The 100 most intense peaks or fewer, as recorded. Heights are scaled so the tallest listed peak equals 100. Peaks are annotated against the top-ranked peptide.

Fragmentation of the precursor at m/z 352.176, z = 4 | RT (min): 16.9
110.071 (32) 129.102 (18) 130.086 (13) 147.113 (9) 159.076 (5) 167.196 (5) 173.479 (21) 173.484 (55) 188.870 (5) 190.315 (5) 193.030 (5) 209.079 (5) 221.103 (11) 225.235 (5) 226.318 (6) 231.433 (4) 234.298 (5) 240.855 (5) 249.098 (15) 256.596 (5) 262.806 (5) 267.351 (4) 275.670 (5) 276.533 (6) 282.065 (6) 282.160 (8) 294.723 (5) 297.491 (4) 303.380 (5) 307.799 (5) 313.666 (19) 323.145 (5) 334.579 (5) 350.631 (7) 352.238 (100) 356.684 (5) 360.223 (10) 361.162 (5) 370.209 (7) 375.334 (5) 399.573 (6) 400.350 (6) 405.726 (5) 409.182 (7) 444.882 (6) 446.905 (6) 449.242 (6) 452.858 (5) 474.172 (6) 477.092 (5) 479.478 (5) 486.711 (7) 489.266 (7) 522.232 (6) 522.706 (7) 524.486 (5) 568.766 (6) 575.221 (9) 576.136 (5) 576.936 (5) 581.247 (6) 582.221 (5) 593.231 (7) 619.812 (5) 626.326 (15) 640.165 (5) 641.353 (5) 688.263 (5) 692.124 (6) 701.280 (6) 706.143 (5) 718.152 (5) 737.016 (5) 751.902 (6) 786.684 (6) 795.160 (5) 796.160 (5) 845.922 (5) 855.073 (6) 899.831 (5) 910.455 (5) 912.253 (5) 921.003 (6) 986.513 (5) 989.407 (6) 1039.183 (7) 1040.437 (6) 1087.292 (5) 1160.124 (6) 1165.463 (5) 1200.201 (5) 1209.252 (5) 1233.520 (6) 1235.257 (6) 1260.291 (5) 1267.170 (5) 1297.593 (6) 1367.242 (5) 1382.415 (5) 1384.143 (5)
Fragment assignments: 110.071 immonium H, 129.102 y1-H2O, 130.086 y1-NH3, 147.113 y1, 313.666 y6++, 323.145 b3, 360.223 y4, 370.209 y7++, 405.726 y8++, 449.242 y9++, 489.266 y5, 626.326 y6
Candidates:
- GQHGESALHEAAAK (secure)
PTMs: none | Chemical formula: C58H92N20O21 | Calculated monoisotopic mass: 1404.6746 Da | Precursor neutral mass: 1404.675 Da | Residues whose order the peaks leave open: G1-H3, G4-E5

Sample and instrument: The sample was prepared from Chlamydomonas reinhardtii. The proteins underwent trypsin digestion. Acquisition: HCD on Orbitrap Fusion.